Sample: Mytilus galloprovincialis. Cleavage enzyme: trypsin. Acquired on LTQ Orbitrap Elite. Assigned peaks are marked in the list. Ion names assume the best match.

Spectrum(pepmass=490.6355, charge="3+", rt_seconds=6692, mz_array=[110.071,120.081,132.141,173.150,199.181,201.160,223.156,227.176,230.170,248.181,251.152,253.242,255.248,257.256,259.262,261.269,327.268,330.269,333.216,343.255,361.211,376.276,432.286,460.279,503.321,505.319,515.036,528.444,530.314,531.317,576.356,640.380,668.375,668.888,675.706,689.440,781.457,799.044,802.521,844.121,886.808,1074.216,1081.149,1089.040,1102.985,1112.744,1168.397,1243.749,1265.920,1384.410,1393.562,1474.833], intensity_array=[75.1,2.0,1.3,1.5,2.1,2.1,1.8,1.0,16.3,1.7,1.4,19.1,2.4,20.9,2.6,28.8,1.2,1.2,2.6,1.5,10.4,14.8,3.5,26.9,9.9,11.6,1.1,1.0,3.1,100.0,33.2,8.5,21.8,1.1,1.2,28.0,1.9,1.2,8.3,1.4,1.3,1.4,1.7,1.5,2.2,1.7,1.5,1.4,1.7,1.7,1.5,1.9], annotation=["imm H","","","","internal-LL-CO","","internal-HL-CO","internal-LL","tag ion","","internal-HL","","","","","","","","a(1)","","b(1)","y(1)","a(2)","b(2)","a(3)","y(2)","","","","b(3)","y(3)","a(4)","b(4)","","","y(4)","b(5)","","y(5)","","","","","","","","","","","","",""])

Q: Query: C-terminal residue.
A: K (lysine).

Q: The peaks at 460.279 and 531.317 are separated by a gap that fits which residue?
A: The separation is 71.038, consistent with alanine (A) at residue mass 71.037.

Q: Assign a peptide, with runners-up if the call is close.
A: (tmt)-MVAHLLAEK(tmt) (prob. 99%)

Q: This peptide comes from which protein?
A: CLIC N-terminal domain-containing protein (MGAL_10B092320A, A0A8B6C045), residues 43 to 51; the same sequence is also encoded elsewhere (other genes: 1).

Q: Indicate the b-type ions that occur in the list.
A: b1, b2, b3, b4 and b5.

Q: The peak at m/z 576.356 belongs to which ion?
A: What appears at m/z 576.356 is y(3), namely the last 3 residues (AEK), charge 1+.

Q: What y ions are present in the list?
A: y1, y2, y3, y4 and y5.